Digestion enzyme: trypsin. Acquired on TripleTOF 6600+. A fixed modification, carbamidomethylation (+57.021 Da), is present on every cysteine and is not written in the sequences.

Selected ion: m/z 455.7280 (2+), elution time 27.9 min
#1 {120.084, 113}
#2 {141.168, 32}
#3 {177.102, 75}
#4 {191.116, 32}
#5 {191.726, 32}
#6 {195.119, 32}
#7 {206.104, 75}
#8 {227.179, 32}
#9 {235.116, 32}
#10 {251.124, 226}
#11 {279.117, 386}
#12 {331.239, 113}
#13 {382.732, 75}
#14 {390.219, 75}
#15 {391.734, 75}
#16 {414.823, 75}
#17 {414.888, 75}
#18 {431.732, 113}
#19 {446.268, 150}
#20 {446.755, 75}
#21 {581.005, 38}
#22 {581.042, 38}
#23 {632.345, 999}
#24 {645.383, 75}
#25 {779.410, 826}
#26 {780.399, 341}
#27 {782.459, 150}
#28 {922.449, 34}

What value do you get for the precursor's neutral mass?
909.441 Da. Working: subtract the proton mass 1.00728 from the m/z, then multiply by 2.

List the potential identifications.
MFWDALK
How sure: good, 95%

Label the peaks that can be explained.
imm. F (120.084); a2 (251.124); b2 (279.117); y3 (331.239); y4 (446.268); y5 (632.345); y6 (779.410)

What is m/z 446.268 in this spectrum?
Peak at m/z 446.268, assigned y4: the last 4 residues (DALK), charge 1+.

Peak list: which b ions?
b2.